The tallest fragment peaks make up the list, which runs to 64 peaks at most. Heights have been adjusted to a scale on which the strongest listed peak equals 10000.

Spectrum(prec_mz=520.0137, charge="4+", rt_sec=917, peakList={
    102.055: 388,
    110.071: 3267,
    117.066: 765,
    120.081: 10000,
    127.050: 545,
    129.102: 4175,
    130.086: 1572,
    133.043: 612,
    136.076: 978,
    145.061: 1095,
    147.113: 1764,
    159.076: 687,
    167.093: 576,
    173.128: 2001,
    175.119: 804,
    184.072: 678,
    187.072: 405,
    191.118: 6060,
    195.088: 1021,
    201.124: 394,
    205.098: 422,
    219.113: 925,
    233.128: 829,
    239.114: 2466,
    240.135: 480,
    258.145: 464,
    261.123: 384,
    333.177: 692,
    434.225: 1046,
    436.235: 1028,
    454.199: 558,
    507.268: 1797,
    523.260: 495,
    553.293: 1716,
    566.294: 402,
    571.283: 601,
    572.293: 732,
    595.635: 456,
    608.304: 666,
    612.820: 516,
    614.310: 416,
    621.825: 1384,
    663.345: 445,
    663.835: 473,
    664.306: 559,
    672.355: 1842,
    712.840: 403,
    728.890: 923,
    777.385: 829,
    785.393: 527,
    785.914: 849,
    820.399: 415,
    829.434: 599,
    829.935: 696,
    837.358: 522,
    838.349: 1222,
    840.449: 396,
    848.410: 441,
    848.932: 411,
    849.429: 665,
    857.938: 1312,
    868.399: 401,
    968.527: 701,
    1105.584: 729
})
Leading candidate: AFGSGSNLTHHQRIHTGEK
Estimated confidence: high
Calculated mass: 2076.0249 Da
Bond coverage: 13 of 18
Neutral mass: 2076.026 Da
Interpreted peaks: y1 +K (147.113) | y3 +GE (333.177) | y3++ (167.093) | y4 +T (434.225) | y5 +H (571.283) | y8 +QRI (968.527) | y9 +H (1105.584) | y9++ (553.293) | y10++ +H (621.825) | y11++ +T (672.355) | y12++ +L (728.890) | y13++ +N (785.914) | y14++ +S (829.434) | y15++ +G (857.938) | y15+++ (572.293) | b2 +AF (219.113) | y1-H2O (129.102) | y1-NH3 (130.086) | y2-H2O (258.145) | y10-H2O++ (612.820) | y11-H2O++ (663.345) | y11-NH3++ (663.835) | y15-H2O++ (848.932) | y15-NH3++ (849.429) | a2 (191.118) | int GS-CO (117.066) | int GS-H2O (127.050) | int GS (145.061) | int TG (159.076) | int GE (187.072) | int FG (205.098) | int TH (239.114) | immonium E (102.055) | immonium H (110.071) | immonium F (120.081) | y14++ M+1 (829.935)

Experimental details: Recorded for this sample: run type: standard. The spectra were recorded with HCD fragmentation. Source: synthetic peptides.